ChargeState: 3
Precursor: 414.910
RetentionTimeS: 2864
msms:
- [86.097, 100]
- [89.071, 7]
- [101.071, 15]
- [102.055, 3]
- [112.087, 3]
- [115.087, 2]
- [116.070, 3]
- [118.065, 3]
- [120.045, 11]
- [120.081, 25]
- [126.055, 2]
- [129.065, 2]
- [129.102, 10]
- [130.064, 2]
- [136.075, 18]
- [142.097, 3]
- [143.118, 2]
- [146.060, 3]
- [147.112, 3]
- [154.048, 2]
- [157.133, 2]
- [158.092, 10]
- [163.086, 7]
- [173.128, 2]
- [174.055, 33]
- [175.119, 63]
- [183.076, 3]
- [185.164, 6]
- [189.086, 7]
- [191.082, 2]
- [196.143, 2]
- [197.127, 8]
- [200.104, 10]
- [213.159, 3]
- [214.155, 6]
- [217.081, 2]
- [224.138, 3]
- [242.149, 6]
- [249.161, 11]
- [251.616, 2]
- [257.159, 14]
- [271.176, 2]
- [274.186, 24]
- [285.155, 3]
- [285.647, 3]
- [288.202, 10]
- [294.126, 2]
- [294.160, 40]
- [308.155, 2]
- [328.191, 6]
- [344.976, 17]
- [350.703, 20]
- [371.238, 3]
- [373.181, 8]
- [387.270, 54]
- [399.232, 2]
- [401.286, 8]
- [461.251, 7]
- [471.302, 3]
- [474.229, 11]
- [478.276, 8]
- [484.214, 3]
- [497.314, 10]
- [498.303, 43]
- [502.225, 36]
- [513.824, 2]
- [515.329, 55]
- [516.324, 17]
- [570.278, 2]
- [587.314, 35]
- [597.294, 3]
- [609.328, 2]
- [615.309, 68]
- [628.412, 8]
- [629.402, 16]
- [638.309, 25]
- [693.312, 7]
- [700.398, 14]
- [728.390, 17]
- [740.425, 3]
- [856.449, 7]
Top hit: SERELLQIVR
Certainty: confident
PTMs: none; Chemical formula: C53H95N17O17; Share of listed intensity explained: 62%; Cleavages seen: 8 of 9; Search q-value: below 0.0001; Protein match: S-adenosylmethionine synthase (DPMN_024154, A0A9D4RC16); Measured neutral mass: 1241.708 Da
Labelled peaks: 175.119 is y1, 274.186 is y2, 387.270 is y3, 515.329 is y4, 628.412 is y5, 513.824 is y8++, 217.081 is b2, 373.181 is b3, 502.225 is b4, 251.616 is b4++, 615.309 is b5, 308.155 is b5++, 728.390 is b6, 856.449 is b7, 158.092 is y1-NH3, 257.159 is y2-NH3, 497.314 is y4-H2O, 498.303 is y4-NH3, 484.214 is b4-H2O, 597.294 is b5-H2O, 189.086 is a2, 474.229 is a4, 587.314 is a5, 700.398 is a6, 185.164 is int. IV-CO, 213.159 is int. IV, 214.155 is int. LQ-CO, 242.149 is int. LQ, 399.232 is int. REL, 86.097 is imm L/I, 101.071 is imm Q, 102.055 is imm E, 112.087 is imm R-NH3

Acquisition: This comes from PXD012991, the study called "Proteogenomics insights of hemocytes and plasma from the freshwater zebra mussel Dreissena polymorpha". The sample originates from Dreissena polymorpha. Proteins were cut into peptides with trypsin. Data were collected on Q Exactive.